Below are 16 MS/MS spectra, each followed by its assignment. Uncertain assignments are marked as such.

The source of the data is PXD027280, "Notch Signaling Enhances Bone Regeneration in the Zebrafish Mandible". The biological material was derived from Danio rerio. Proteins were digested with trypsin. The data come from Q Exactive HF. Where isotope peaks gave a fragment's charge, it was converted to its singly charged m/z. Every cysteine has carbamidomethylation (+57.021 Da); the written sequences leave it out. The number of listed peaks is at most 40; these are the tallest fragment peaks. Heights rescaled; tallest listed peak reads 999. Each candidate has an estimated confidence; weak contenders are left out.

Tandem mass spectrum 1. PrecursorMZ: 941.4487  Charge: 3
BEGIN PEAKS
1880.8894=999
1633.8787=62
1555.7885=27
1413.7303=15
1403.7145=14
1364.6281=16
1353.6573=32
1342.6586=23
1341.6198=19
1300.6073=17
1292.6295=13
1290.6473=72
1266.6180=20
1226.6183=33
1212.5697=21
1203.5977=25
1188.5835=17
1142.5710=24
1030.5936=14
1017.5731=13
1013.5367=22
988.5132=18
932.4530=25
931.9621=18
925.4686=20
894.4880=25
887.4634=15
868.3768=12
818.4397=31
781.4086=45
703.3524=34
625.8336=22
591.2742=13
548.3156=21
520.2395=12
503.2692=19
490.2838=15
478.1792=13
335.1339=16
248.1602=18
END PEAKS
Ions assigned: y2+ at 248.1602, y4+ at 490.2838, y8-NH3++ at 503.2692, b5+ at 548.3156, y6+ at 781.4086, y7+ at 894.4880, b8+ at 925.4686, b11+ at 1212.5697, y10+ at 1266.6180, b12+ at 1341.6198, y11+ at 1353.6573
Likeliest peptide: VPTHIVDYSEAEQSDEQLYQEITK 0.90

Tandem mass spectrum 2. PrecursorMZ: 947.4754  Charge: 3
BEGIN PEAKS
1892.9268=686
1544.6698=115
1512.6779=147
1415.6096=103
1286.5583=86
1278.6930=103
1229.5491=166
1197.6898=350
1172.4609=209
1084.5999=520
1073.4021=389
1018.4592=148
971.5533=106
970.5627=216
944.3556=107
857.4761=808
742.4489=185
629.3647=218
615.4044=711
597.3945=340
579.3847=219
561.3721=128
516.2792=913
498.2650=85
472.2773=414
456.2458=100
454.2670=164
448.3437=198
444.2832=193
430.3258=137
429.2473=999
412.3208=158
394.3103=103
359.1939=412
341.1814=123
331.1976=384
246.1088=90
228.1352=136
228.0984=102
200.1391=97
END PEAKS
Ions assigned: internal LN-CO at 200.1391, b3-H2O+ at 228.0984, internal LN at 228.1352, b3+ at 246.1088, a4+ at 331.1976, b4-H2O+ at 341.1814, b4+ at 359.1939, y4+ at 429.2473, a5+ at 444.2832, b5-H2O+ at 454.2670, internal EVLN at 456.2458, b5+ at 472.2773, y5-H2O+ at 498.2650, y5+ at 516.2792, y6+ at 629.3647, y7+ at 742.4489, y8+ at 857.4761, y9+ at 970.5627, b10+ at 1018.4592, y10+ at 1084.5999, y11+ at 1197.6898, b12+ at 1229.5491, b14+ at 1544.6698
Likeliest peptide: STGILPSDCSPNWEVLNIDLISPGQK 0.99

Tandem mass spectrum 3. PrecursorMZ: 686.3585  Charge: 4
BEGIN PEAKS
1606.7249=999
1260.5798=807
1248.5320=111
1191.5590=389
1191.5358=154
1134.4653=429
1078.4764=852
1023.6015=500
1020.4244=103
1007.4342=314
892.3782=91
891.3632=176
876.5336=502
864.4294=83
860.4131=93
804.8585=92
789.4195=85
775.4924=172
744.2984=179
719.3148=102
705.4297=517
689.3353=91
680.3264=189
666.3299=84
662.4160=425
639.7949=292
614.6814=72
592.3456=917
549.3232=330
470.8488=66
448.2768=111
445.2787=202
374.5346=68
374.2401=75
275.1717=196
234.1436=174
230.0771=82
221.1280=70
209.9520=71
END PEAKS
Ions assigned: internal GDG at 230.0771, y2+ at 234.1436, y4+ at 448.2768, y5+ at 549.3232, b12++ at 639.7949, y6+ at 662.4160, b13-H2O++ at 680.3264, b13++ at 689.3353, y7+ at 775.4924, b17++ at 860.4131, y8+ at 876.5336, b9+ at 1007.4342, y9+ at 1023.6015, b10+ at 1078.4764, b11+ at 1191.5590, b12-H2O+ at 1260.5798, b16+ at 1606.7249
Likeliest peptide: HENFHGGLDAISVGDGLFTILTTLSK 0.99

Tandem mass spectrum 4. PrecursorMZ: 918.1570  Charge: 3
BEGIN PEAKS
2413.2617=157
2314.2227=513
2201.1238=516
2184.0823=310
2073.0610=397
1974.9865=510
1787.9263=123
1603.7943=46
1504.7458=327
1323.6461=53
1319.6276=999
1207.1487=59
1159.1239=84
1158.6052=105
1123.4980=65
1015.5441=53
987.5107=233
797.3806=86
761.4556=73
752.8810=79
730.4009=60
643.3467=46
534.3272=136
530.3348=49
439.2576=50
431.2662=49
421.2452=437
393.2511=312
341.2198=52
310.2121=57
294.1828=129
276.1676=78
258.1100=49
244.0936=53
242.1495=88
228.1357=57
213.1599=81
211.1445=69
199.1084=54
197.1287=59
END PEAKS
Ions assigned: internal PV at 197.1287, a2+ at 199.1084, internal PI at 211.1445, internal IV at 213.1599, internal QV at 228.1357, internal IQ at 242.1495, internal GEA at 258.1100, y2+ at 276.1676, internal PIV at 310.2121, internal VIQ at 341.2198, b4-H2O+ at 421.2452, b4+ at 439.2576, b5-H2O+ at 534.3272, y13++ at 752.8810, b7-H2O+ at 761.4556, y18++ at 987.5107, y9+ at 1123.4980, y22++ at 1207.1487, y11+ at 1319.6276, y13+ at 1504.7458, y14+ at 1603.7943, y16+ at 1787.9263, y19+ at 2073.0610, y20-NH3+ at 2184.0823, y20+ at 2201.1238, y21+ at 2314.2227, y22+ at 2413.2617
Likeliest peptide: EPIVIQVGEALVGKPVSCQLETETR 0.90

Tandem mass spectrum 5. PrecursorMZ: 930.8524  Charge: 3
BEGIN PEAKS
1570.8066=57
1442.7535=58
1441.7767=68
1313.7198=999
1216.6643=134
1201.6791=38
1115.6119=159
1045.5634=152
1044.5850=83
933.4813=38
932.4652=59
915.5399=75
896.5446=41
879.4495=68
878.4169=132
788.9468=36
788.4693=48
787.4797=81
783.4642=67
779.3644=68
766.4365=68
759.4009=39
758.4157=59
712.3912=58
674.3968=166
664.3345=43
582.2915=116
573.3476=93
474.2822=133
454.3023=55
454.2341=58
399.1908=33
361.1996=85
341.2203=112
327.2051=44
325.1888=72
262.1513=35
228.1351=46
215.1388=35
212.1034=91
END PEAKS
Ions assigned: internal PN at 212.1034, internal IT at 215.1388, internal LN at 228.1351, internal LPN at 325.1888, internal NLV at 327.2051, b3+ at 341.2203, y2+ at 361.1996, b4+ at 454.3023, y3+ at 474.2822, y4+ at 573.3476, internal PNLEQ at 582.2915, y5+ at 674.3968, y12-H2O++ at 712.3912, b7-NH3+ at 766.4365, b7+ at 783.4642, y6+ at 787.4797, b8+ at 896.5446, y7+ at 915.5399, y8+ at 1044.5850, y9+ at 1115.6119, y10+ at 1216.6643, y11+ at 1313.7198, y12+ at 1441.7767, y13+ at 1570.8066
Likeliest peptide: LLNLVTELPNLEQPTAEQITVLWR 0.99

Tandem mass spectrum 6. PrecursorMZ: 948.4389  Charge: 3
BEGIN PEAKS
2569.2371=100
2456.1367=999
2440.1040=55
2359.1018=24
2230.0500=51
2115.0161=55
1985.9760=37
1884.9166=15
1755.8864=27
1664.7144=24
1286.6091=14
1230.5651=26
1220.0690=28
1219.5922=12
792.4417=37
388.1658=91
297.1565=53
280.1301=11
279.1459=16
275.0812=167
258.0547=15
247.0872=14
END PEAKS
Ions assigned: a2+ at 247.0872, b2-NH3+ at 258.0547, b2+ at 275.0812, b3+ at 388.1658, y6+ at 792.4417, y21-H2O++ at 1219.5922, y21-NH3++ at 1220.0690, y15+ at 1755.8864, y16+ at 1884.9166, y17+ at 1985.9760, y18+ at 2115.0161, y19+ at 2230.0500, y20+ at 2359.1018, y21+ at 2456.1367, y22+ at 2569.2371
Likeliest peptide: NCLPEDETESTGVRPNHDQTFQLR 0.90

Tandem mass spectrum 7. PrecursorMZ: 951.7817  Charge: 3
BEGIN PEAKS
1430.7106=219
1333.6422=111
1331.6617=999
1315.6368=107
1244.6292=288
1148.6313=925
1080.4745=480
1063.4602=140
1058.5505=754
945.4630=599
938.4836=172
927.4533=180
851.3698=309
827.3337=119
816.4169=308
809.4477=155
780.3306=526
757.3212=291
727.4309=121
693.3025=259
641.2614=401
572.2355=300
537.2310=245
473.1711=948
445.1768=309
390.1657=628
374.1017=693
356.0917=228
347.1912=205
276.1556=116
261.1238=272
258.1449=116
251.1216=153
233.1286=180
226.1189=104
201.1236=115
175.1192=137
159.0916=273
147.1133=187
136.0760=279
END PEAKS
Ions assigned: imm. W at 159.0916, y1+ at 175.1192, b2-H2O+ at 226.1189, y6+ at 693.3025, b7+ at 727.4309, y7+ at 780.3306, y8+ at 851.3698, y10+ at 1080.4745
Likeliest peptide: KDSILGLMWAAEEESLQTASGACTER 0.30; alternatively KDSILGLMWAAEEESIQTASGACTER 0.30
These differ only by I and L, which have the same mass.

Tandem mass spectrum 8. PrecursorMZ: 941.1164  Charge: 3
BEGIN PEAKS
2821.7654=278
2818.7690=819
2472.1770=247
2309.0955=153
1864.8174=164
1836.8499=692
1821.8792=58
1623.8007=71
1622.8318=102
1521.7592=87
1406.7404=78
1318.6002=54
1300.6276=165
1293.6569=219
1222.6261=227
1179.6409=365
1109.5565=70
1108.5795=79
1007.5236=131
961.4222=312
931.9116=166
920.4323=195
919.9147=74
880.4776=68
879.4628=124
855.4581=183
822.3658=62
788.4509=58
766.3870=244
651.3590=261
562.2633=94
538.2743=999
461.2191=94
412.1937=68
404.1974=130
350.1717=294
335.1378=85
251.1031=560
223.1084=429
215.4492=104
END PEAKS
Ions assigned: a2+ at 223.1084, b2+ at 251.1031, b3+ at 350.1717, y4+ at 538.2743, y5+ at 651.3590, y6+ at 766.3870, y7+ at 879.4628, y8+ at 1007.5236, y9+ at 1108.5795, y10+ at 1222.6261, y11+ at 1293.6569, y12+ at 1406.7404, y13+ at 1521.7592, y14+ at 1622.8318, y16+ at 1821.8792, y20+ at 2309.0955, y21+ at 2472.1770
Likeliest peptide: SYVYTEEQAQTDLANTQIDIPHER 0.99

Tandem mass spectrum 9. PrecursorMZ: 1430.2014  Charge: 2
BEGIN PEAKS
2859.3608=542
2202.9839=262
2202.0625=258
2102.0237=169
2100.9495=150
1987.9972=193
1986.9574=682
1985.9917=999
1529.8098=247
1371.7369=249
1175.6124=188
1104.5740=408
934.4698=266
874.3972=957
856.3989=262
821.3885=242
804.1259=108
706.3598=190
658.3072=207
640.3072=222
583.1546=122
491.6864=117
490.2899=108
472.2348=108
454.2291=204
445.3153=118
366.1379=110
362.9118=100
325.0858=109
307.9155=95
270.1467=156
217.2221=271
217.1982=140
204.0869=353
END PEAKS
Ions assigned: b3+ at 270.1467, b5-H2O+ at 454.2291, b5+ at 472.2348, y4+ at 490.2899, b6-H2O+ at 640.3072, b6+ at 658.3072, y6+ at 706.3598, y7+ at 821.3885, b8+ at 874.3972, y8+ at 934.4698, y10+ at 1104.5740, y11+ at 1175.6124, y13+ at 1371.7369, y15+ at 1529.8098, y19+ at 1985.9917, y21+ at 2202.0625, p+ at 2859.3608
Likeliest peptide: TPATTWTDPTEETGPVAGILDTDTLEK 0.90

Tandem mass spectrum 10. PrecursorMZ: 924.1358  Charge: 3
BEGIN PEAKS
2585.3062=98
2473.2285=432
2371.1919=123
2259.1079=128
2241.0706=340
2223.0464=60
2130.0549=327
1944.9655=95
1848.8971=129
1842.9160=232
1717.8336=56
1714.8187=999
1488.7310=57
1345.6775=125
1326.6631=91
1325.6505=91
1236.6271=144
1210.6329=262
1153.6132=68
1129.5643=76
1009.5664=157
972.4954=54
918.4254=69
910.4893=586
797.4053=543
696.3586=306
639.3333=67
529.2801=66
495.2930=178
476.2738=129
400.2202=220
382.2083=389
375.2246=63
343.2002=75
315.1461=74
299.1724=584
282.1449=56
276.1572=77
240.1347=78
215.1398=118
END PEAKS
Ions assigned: internal IT at 215.1398, y2+ at 276.1572, b3-NH3+ at 282.1449, b3+ at 299.1724, internal QW at 315.1461, internal TIQ at 343.2002, y3+ at 375.2246, b4-H2O+ at 382.2083, b4+ at 400.2202, y4+ at 476.2738, b5-H2O+ at 495.2930, internal TIQW at 529.2801, y5+ at 639.3333, y6+ at 696.3586, y7+ at 797.4053, y8+ at 910.4893, y18++ at 972.4954, y9+ at 1009.5664, y20++ at 1129.5643, y11+ at 1153.6132, y12+ at 1210.6329, y22++ at 1236.6271, y13+ at 1325.6505, y13+ isotope at 1326.6631, y14+ at 1488.7310, y16+ at 1714.8187, y17+ at 1842.9160, y19+ at 2130.0549, y20-NH3+ at 2241.0706, y21+ at 2371.1919, y23+ at 2585.3062
Likeliest peptide: NAITIQWTKPEYDGGSVITGYTVEK 0.99

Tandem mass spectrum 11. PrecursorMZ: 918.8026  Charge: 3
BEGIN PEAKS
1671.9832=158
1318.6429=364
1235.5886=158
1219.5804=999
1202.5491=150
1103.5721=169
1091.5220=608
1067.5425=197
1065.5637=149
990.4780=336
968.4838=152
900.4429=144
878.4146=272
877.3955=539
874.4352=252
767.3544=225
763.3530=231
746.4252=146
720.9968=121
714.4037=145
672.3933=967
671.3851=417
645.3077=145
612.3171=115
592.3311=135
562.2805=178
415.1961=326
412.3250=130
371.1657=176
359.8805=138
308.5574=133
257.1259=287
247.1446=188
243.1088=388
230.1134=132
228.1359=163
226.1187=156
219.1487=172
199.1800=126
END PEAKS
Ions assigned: internal VQ at 228.1359, internal QT at 230.1134, b2+ at 243.1088, internal QQ at 257.1259, b3+ at 371.1657, y4+ at 562.2805, b5+ at 612.3171, y6+ at 763.3530, y7+ at 877.3955, b8+ at 968.4838, y8+ at 990.4780, b9+ at 1067.5425, y9+ at 1091.5220, y10-NH3+ at 1202.5491, y10+ at 1219.5804, y11+ at 1318.6429
Likeliest peptide: NQQLQDQLVQQLVQTLNNSLCNR 0.99

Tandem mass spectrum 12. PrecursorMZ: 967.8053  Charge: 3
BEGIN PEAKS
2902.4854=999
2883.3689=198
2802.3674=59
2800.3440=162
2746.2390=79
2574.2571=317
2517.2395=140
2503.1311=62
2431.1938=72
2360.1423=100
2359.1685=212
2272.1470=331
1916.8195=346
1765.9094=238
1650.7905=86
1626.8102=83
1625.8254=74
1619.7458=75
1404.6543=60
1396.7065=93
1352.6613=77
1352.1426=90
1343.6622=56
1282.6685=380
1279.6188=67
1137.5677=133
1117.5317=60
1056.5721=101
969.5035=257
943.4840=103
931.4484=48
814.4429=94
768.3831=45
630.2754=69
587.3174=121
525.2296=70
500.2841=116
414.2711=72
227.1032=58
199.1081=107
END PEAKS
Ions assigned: b2+ at 199.1081, internal PE at 227.1032, y4+ at 500.2841, b6-H2O+ at 525.2296, y5+ at 587.3174, b7+ at 630.2754, y7+ at 814.4429, y8+ at 943.4840, y9+ at 1056.5721, y11+ at 1282.6685, y12+ at 1396.7065, b15+ at 1404.6543, b17+ at 1619.7458, y15+ at 1625.8254, y21+ at 2272.1470, y22+ at 2359.1685, y24+ at 2517.2395, y25+ at 2574.2571, y27+ at 2800.3440
Likeliest peptide: TPEGSASPVQGQHGATNPELENLSPLDR 0.99

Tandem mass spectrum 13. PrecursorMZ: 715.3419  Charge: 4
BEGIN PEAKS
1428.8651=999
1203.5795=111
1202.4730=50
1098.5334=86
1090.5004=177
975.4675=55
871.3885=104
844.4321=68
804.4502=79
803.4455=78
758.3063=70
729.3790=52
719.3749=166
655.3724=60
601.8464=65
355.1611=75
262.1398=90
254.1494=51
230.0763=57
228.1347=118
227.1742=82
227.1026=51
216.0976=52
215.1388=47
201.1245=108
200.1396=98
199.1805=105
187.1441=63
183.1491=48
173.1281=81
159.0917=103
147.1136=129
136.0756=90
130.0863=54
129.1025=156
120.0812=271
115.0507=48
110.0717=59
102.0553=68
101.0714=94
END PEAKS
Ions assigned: imm. Q at 101.0714, imm. E at 102.0553, b2+ at 115.0507, y1-H2O+ at 129.1025, y1-NH3+ at 130.0863, y1+ at 147.1136, b3+ at 230.0763, y2+ at 262.1398, y18+++ at 729.3790, y8+ at 975.4675, y9+ at 1090.5004, b11+ at 1202.4730, y10+ at 1203.5795
Likeliest peptide: GGDSQPMREEDLINLIDDVLRDDDK 0.90

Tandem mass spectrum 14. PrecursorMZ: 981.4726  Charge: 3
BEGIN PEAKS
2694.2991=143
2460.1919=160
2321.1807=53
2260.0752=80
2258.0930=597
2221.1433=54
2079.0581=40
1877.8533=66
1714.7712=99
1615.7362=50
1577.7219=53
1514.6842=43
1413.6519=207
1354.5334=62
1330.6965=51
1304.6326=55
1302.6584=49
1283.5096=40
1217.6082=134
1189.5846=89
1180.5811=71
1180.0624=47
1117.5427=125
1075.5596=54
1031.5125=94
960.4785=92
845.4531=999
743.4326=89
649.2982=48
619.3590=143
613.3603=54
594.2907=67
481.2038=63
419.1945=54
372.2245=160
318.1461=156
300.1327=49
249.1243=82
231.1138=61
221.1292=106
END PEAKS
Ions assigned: a2+ at 221.1292, b2-H2O+ at 231.1138, b2+ at 249.1243, b3-H2O+ at 318.1461, y5+ at 619.3590, y7+ at 845.4531, y8+ at 960.4785, y9+ at 1031.5125, y21++ at 1180.0624, y11+ at 1189.5846, y12+ at 1302.6584, y14+ at 1577.7219, y15+ at 1714.7712, y16+ at 1877.8533, y20+ at 2258.0930, y22+ at 2460.1919, y24+ at 2694.2991
Likeliest peptide: FTSFTTPGIIYHCDLSAADPEPTVFR 0.99

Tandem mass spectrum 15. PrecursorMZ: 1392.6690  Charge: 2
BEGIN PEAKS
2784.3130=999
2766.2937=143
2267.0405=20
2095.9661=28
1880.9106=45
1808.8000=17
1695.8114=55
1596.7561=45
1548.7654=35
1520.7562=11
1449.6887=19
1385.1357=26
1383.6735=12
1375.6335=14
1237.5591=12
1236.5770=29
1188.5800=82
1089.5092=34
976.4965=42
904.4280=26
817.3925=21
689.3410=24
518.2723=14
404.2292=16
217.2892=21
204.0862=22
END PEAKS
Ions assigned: y3+ at 404.2292, y4+ at 518.2723, y6+ at 689.3410, y8+ at 817.3925, y9+ at 904.4280, b9+ at 976.4965, y11+ at 1089.5092, b11+ at 1188.5800, y12+ at 1236.5770, p-H2O++ at 1383.6735, b13+ at 1449.6887, a14+ at 1520.7562, b14+ at 1548.7654, y15+ at 1596.7561, b15+ at 1695.8114, b17+ at 1880.9106, b22+ at 2267.0405, p+ at 2784.3130
Likeliest peptide: SGPFGQVFRPDNFVFGQSGAGNNWAK 0.90

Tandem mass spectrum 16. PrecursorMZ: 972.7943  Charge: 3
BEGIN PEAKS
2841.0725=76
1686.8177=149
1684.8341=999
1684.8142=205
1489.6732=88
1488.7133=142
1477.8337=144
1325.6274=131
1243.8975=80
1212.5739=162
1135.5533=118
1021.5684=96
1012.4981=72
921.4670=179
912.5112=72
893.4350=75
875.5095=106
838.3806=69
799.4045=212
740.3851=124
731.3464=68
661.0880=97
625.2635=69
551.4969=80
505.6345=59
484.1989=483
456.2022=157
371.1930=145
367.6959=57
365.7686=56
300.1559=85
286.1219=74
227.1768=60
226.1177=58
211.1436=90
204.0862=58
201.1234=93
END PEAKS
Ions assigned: a3+ at 456.2022, b3+ at 484.1989, y6+ at 740.3851, y7-NH3+ at 838.3806, y10+ at 1212.5739, y12+ at 1488.7133, y14+ at 1684.8341
Likeliest peptide: [-17.0265]-QWWFGGGTDLTPVYIDLEDATHFHK 0.90